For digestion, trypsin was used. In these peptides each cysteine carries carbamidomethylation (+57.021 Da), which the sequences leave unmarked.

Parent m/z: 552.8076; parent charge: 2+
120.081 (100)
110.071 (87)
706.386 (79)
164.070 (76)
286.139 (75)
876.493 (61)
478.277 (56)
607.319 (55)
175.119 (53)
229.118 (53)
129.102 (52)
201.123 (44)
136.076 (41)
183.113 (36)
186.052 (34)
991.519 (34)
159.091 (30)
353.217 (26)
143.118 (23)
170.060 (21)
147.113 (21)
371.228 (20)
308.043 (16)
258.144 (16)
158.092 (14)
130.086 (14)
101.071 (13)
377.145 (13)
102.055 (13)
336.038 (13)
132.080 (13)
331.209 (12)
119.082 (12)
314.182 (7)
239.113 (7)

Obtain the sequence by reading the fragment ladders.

The precursor's neutral mass is 1103.601 Da, given m/z 552.8076 and charge 2+.

The y ladder begins at 19.018 (water plus a proton) and is read from the C-terminus:
y1 175.119: +156.101 = R
y? 331.209: +156.090 = a gap that fits R, or G + V (order open)
y? 478.277: +147.068 = F
y? 607.319: +129.042 = E
y? 706.386: +99.067 = V
y? 876.493: +170.107 = a gap that fits A + V, or G + L/I (order open)
y? 991.519: +115.026 = D
From the last y ion up to MH+: 113.09 = L/I

b series, N-terminal residue first, counted from a proton (1.007):
b2 229.118: +228.111 = a gap that fits D + L/I, or E + V, or M + P (order open)
b3 286.139: +57.021 = G

Joining the ladders at b 286.139 and y 706.386: 113.09 = L/I

Result: LDGLVEF{156.090}R, incomplete where a mass is shown. L is written for L/I.

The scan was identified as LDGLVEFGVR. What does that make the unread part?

Gap 156.090 -> GV (156.090)
Whole peptide: calculated 1103.598 Da, measured 1103.601.

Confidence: 99%
Ions assigned:
- y1+, 175.119
- y3+, 331.209
- y4+, 478.277
- y5+, 607.319
- y6+, 706.386
- y8+, 876.493
- y9+, 991.519
- b2+, 229.118
- b3+, 286.139
- y1-NH3+, 158.092
- y3-NH3+, 314.182
- a2+, 201.123
- a3+, 258.144
- immonium E, 102.055
- immonium F, 120.081